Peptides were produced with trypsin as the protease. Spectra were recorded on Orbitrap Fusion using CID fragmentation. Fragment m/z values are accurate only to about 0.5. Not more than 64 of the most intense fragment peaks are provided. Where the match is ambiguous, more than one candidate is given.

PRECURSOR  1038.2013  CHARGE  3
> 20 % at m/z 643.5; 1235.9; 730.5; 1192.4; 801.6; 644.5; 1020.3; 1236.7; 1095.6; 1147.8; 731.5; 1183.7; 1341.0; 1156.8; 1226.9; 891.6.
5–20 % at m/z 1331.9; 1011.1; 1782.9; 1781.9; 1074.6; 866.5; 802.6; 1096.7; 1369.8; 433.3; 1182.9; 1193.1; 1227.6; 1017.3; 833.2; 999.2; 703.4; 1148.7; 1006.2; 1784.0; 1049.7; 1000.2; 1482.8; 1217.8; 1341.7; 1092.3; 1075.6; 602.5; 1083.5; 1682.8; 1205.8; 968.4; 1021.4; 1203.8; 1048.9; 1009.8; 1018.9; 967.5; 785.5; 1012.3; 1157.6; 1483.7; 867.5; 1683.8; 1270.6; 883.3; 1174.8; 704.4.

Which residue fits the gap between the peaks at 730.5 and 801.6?
Here the gap is 71.1, a match for alanine (A) with its residue mass of 71.0.

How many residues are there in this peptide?
It has 25 residues.

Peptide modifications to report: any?
Yes. Modification list: a TMT 6/10/11-plex tag on the N-terminus, carbamidomethylation on C2 and a TMT 6/10/11-plex tag on K25.

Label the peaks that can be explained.
433.3,y2
602.5,y10^2
643.5,y4
644.5,y4 M+1
703.4,b4
704.4,b4 M+1
730.5,y5
731.5,y5 M+1
785.5,b12^2
801.6,y6
802.6,y6 M+1
866.5,b5
867.5,b5 M+1
891.6,b14^2
967.5,b6
1009.8,y18^2
1011.1,b16-H2O^2
1020.3,b16^2
1048.9,b17^2
1074.6,y9
1075.6,y9 M+1
1092.3,b18^2
1095.6,b7
1096.7,b7 M+1
1147.8,b19-H2O^2
1156.8,b19^2
1192.4,b20^2
1205.8,y21^2
1235.9,b21^2
1331.9,b23-H2O^2 or y11
1341.0,b23^2
1482.8,b11
1483.7,b11 M+1
1682.8,b13
1683.8,b13 M+1
1781.9,b14
1782.9,b14 M+1

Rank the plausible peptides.
(tmt)-IC(cam)SIYTQSGENSLVQEGSEASPIGK(tmt)
P(correct): 99%

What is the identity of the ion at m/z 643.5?
m/z 643.5, ion y4, the last 4 residues (PIGK), charge 1+.

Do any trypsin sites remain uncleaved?
No missed sites.

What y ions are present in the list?
y2, y4, y5, y6, y9, y10, y18 and y21.

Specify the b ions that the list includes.
b4, b5, b6, b7, b11, b12, b13, b14, b16, b17, b18, b19, b20, b21 and b23.